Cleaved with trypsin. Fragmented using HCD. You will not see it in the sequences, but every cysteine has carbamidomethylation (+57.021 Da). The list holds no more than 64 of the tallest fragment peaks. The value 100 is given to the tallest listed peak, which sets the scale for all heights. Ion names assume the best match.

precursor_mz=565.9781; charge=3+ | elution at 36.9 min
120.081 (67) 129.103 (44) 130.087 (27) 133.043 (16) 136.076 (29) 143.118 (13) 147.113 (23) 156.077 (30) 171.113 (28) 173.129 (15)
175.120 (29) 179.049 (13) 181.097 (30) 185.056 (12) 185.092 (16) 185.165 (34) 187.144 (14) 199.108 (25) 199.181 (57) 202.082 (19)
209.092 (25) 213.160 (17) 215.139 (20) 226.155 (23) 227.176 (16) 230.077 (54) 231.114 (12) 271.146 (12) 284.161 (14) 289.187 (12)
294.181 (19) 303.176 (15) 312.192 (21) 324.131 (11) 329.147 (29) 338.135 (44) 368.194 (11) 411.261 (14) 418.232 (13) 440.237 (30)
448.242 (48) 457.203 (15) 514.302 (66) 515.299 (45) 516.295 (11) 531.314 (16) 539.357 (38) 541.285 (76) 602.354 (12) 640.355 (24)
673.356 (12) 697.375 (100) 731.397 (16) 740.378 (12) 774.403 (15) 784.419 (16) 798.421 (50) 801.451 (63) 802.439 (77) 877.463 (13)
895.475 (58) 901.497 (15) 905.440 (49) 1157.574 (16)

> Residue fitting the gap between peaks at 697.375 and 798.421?
gap=101.046; residue=threonine (T); residue mass=101.048

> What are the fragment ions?
175.12 y1; 303.18 y2; 440.24 y3; 541.29 y4; 271.15 y4^2; 640.36 y5; 697.38 y6; 798.42 y7; 895.48 y8; 448.24 y8^2; 1157.57 y10; 784.42 y14^2; 226.16 b2; 539.36 b5; 801.45 b7; 877.46 y8-H2O; 294.18 internal PTL-H2O; 312.19 internal PTL; 411.26 internal PTLV; 673.36 internal PTLVFD; 120.08 imm F

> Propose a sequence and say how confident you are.
KPTLVFDPTGVTHQR
Certainty: 99%

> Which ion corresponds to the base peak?
The peak at m/z 697.375 is the ion y6, which here means the last 6 residues (GVTHQR), charge 1+.